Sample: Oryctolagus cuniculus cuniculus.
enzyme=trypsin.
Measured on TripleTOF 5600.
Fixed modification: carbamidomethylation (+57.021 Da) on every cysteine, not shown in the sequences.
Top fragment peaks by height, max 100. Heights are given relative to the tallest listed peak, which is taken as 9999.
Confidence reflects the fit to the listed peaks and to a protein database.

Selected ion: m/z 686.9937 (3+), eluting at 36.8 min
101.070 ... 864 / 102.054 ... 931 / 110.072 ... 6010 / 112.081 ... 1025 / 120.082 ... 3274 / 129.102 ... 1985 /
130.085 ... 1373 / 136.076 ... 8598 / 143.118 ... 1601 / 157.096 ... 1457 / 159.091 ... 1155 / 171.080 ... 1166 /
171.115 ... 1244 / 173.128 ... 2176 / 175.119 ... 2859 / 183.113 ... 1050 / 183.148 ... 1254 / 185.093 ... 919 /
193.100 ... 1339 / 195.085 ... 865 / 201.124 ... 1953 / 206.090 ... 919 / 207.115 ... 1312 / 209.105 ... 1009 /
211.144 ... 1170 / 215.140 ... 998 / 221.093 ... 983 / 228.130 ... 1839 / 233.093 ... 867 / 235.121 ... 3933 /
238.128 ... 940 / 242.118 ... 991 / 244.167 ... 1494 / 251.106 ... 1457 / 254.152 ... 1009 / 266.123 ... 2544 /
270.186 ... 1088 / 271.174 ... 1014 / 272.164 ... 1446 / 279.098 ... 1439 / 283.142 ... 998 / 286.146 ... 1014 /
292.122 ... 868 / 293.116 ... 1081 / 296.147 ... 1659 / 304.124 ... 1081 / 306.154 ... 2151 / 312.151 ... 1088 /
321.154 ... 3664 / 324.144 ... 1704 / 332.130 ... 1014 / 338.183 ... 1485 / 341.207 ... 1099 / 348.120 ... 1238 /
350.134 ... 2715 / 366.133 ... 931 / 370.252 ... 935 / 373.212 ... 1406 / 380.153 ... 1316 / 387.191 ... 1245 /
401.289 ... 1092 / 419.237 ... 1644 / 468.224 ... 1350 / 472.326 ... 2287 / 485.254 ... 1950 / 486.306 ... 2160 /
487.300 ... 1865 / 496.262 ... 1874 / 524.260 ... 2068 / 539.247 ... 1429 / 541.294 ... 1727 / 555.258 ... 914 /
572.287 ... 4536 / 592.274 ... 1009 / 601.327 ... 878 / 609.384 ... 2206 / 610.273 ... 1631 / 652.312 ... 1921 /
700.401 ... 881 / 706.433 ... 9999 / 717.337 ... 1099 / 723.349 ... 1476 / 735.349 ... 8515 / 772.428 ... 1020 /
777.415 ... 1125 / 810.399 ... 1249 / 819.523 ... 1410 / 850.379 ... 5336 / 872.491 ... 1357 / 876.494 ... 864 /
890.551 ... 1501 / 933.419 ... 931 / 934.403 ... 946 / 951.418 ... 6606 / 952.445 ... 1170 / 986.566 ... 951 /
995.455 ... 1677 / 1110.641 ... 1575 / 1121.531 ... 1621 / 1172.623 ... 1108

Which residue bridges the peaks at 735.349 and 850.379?
Taking the difference yields 115.030, in agreement with aspartate (D), residue mass 115.027.

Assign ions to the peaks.
ion	m/z
imm(Y)	136.076
y5	735.349
y7	951.418
imm(H)	110.072
y6	850.379
y4	572.287
y2-NH3	321.154
imm(F)	120.082
y1	175.119
a2	173.128
b4	524.260
b2	201.124
y3	485.254
b5	652.312
internal WH	324.144
b9	995.455
y9	1121.531
internal GL-CO	143.118
y2	338.183
b6	723.349
internal GLT	272.164
internal DY	279.098
y3-NH3	468.224
b7	810.399
internal GLTD	387.191
internal GL	171.115
internal DYS-H2O	348.120
imm(W)	159.091
y5-H2O	717.337
b2-H2O	183.113
internal GLT-H2O	254.152
internal LT	215.140
y7-NH3	934.403
internal DYS	366.133
y7-H2O	933.419
y4-NH3	555.258
imm(Q)	101.070

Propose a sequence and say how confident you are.
- LSWHQASQGLTDYSFYR - 99%

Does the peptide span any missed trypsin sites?
None.

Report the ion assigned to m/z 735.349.
The ion observed at m/z 735.349 is y5. It represents the last 5 residues (YSFYR), charge 1+.

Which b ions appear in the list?
b2, b4, b5, b6, b7 and b9.